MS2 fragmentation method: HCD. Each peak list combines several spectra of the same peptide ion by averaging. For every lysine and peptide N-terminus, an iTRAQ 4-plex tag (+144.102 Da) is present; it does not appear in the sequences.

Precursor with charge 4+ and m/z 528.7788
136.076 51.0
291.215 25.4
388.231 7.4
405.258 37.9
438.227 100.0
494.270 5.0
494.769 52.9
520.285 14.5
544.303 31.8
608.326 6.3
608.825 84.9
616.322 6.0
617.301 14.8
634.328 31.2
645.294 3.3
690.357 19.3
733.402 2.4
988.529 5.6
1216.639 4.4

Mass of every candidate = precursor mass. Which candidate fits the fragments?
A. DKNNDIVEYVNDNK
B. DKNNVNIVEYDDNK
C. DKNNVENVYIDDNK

A: DKNNDIVEYVNDNK. b and y ions that find a matching peak: 12 for A, 3 for B and 5 for C.

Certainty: secure
Annotated peaks: 291.215 y1, 405.258 y2, 520.285 y3, 634.328 y4, 733.402 y5, 438.227 b5²⁺, 988.529 b6, 494.769 b6²⁺, 544.303 b7²⁺, 1216.639 b8, 608.825 b8²⁺, 690.357 b9²⁺, 388.231 y2-NH3, 616.322 y4-H2O, 617.301 y4-NH3, 136.076 immonium Y